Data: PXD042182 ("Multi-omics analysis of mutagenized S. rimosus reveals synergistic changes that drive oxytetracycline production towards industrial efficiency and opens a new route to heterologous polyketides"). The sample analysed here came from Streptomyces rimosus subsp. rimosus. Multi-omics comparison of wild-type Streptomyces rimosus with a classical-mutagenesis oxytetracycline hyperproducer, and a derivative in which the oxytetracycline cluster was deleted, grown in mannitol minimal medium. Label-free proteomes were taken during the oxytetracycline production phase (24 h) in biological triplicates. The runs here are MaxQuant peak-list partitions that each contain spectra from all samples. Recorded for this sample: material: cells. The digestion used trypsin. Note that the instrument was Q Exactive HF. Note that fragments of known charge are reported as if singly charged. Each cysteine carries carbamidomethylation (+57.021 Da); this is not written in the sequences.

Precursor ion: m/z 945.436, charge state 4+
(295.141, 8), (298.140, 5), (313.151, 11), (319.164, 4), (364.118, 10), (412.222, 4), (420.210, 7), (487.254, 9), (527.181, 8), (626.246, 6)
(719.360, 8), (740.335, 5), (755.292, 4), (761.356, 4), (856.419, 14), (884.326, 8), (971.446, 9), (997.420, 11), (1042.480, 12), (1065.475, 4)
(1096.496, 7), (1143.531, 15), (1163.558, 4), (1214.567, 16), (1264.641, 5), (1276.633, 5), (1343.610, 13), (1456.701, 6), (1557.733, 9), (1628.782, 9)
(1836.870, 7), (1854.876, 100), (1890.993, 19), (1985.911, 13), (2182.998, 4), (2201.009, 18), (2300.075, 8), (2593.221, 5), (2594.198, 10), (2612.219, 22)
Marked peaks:
1854.876  y18
2612.219  y25
2201.009  y21
1214.567  y12
1143.531  y11
856.419  y8
1343.610  y13
1985.911  y19
1042.480  y10
313.151  internal PNT
997.420  b8
2594.198  y25-H2O
364.118  b3
1628.782  y16
971.446  y9
1557.733  y15
719.360  y7
295.141  internal PNT-H2O
527.181  b4
2300.075  y22
1096.496  b9
1836.870  y18-H2O
420.210  y4
626.246  b5
1456.701  y14
298.140  internal PEA
2182.998  y21-H2O
755.292  b6
412.222  internal PNTV
319.164  y3
Peptide call: DTM(ox)YVEELVAPNTVNTMPEATLEATADHGEITGDK
Estimated confidence: almost certain
Cleavages seen: 23 of 34
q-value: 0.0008
Stretches of unproven order: D1-M3, E7-L8, P11-T13, N15-T16, P18-E19, G29-I31, G33-K35